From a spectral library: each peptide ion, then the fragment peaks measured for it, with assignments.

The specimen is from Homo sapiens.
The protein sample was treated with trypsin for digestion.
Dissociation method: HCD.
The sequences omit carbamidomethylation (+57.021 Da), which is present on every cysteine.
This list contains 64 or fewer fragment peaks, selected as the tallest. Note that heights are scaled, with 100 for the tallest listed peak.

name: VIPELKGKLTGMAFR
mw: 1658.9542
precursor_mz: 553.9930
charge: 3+
mz_values: [101.060, 104.053, 115.076, 120.081, 123.080, 129.102, 130.086, 136.076, 143.081, 143.117, 145.101, 167.069, 171.061, 171.076, 171.112, 175.118, 178.053, 185.165, 186.124, 199.108, 213.111, 213.159, 215.139, 227.102, 242.186, 254.285, 314.215, 340.185, 358.831, 383.744, 393.224, 409.977, 434.268, 468.283, 477.267, 483.273, 484.603, 490.770, 581.286, 611.358, 666.873, 667.379, 675.878, 676.370, 682.335, 724.407, 795.413, 797.416, 923.504, 980.533, 1108.621, 1425.121, 1665.085]
intensity_values: [4, 4, 4, 8, 7, 58, 4, 5, 5, 7, 3, 3, 3, 3, 6, 17, 5, 100, 3, 28, 3, 17, 6, 53, 7, 3, 3, 21, 3, 5, 6, 4, 3, 5, 5, 39, 4, 4, 24, 27, 6, 6, 8, 5, 40, 54, 31, 4, 4, 51, 15, 4, 4]
annotation: [null, "imm(M)", null, "imm(F)", null, null, null, null, null, null, null, null, null, null, null, "y(1)", null, "a(2)", "int KG", "int PE-CO", null, "b(2)", "int LT", "int PE", "int LK", null, null, "int IPE", null, null, "y(3)", null, null, "int PELK", null, "y(13)+++", null, "y(9)++", "y(5)", "y(11)++", "y(12)-H2O++", "y(12)-H2O++ 13C", "y(12)++", null, "y(6)", "y(13)++", "y(7)", null, "y(8)", "y(9)", "y(10)", null, null]
Conf.: 99%

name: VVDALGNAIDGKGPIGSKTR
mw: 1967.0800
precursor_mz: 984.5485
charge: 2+
mz_values: [129.103, 134.964, 145.227, 154.802, 171.149, 175.119, 178.054, 193.937, 199.144, 244.505, 286.141, 314.171, 357.214, 385.209, 399.225, 404.264, 456.245, 498.294, 526.305, 542.259, 548.315, 555.317, 598.282, 624.326, 653.568, 669.362, 707.402, 723.371, 735.904, 740.393, 758.457, 792.944, 815.473, 819.460, 827.965, 877.464, 885.482, 935.506, 949.147, 968.515, 975.537, 976.037, 1000.591, 1005.088, 1115.617, 1228.693, 1230.727, 1299.736, 1300.721, 1413.774, 1453.774, 1470.807, 1520.781, 1583.872]
intensity_values: [5, 4, 4, 4, 19, 20, 5, 4, 5, 5, 7, 39, 6, 47, 21, 6, 6, 7, 5, 5, 20, 5, 6, 5, 34, 8, 5, 5, 18, 21, 17, 9, 59, 5, 44, 8, 19, 6, 7, 6, 17, 50, 100, 6, 35, 28, 6, 30, 7, 8, 6, 48, 6, 6]
annotation: [null, null, null, null, "a(2)", "y(1)", null, null, "b(2)", null, "int VDA", "b(3)", "a(4)", "b(4)", "int VDAL", "y(3)", null, "b(5)", null, null, "y(5)", "b(6)", null, null, null, "b(7)", "y(14)++", "b(8)-NH3", "y(15)++", "b(8)", "y(7)", null, "y(8)", "y(17)-NH3++", "y(17)++", null, "y(18)++", null, null, "b(10)", "precursor-H2O++", "precursor-NH3++", "y(10)", null, "y(11)", "y(12)", null, "y(13)", null, "y(14)", "y(15)-NH3", "y(15)", null, "y(16)"]
Conf.: 99%

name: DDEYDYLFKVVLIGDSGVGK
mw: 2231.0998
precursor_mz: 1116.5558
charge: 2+
mz_values: [120.081, 129.102, 136.075, 147.112, 180.690, 186.124, 204.134, 231.060, 241.118, 276.171, 312.230, 322.193, 360.102, 360.224, 408.140, 416.176, 447.255, 523.163, 553.408, 554.536, 587.388, 604.963, 613.212, 619.303, 620.185, 638.188, 700.474, 714.388, 732.388, 756.243, 797.964, 801.253, 802.267, 845.475, 855.481, 855.970, 914.339, 915.331, 944.539, 1001.526, 1043.607, 1059.032, 1061.411, 1107.546, 1108.065, 1171.700, 1213.640, 1288.568, 1289.599, 1318.780, 1387.639, 1431.852, 1432.838, 1500.721, 1503.281, 1613.804]
intensity_values: [5, 22, 6, 6, 4, 5, 47, 16, 4, 5, 4, 4, 33, 18, 5, 10, 66, 8, 6, 4, 7, 5, 5, 100, 4, 38, 16, 6, 44, 6, 21, 34, 7, 56, 8, 8, 25, 9, 46, 9, 40, 10, 22, 7, 7, 39, 6, 23, 17, 43, 20, 31, 16, 9, 6, 20]
annotation: ["imm(F)", "y(1)-H2O", "imm(Y)", "y(1)", null, "y(2)-H2O", "y(2)", "b(2)", null, "int FK", "int VVL", null, "b(3)", "y(4)", "int DEY", null, "y(5)", "b(4)", null, null, null, null, null, "y(7)", "b(5)-H2O", "b(5)", null, null, "y(8)", null, "y(15)++", "b(6)", null, "y(9)", "y(16)++", null, "b(7)", null, "y(10)", "y(18)++", "y(11)", "y(19)++", "b(8)", "precursor-H2O++", null, "y(12)", null, "b(10)", null, "y(13)", "b(11)", "y(14)", null, "b(12)", null, "b(13)"]
Conf.: 99%

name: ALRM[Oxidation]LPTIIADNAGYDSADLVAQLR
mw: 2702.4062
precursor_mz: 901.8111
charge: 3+
mz_values: [103.213, 120.081, 124.976, 129.102, 136.075, 145.989, 175.119, 178.066, 187.143, 213.086, 288.203, 301.115, 442.767, 447.759, 456.767, 487.298, 527.901, 571.323, 586.368, 601.344, 664.301, 698.885, 699.451, 763.369, 800.438, 814.472, 885.515, 912.525, 913.517, 972.536, 973.526, 1025.604, 1060.535, 1087.573, 1250.621, 1260.032, 1307.657, 1308.610]
intensity_values: [13, 23, 12, 13, 23, 11, 59, 13, 18, 14, 20, 18, 15, 15, 14, 81, 13, 19, 27, 44, 20, 19, 29, 18, 16, 20, 23, 60, 21, 45, 19, 55, 23, 100, 19, 20, 100, 58]
annotation: [null, null, null, null, "imm(Y)", null, "y(1)", null, null, null, "y(2)", "int ADN", null, "b(8)-H2O++", "b(8)++", "y(4)", null, null, "y(5)", "b(5)", null, "b(13)++", "y(6)", null, null, "y(7)", "y(8)", "b(8)", null, "y(9)", null, "b(9)", null, "y(10)", "y(11)", null, "y(12)", null]
Conf.: 99%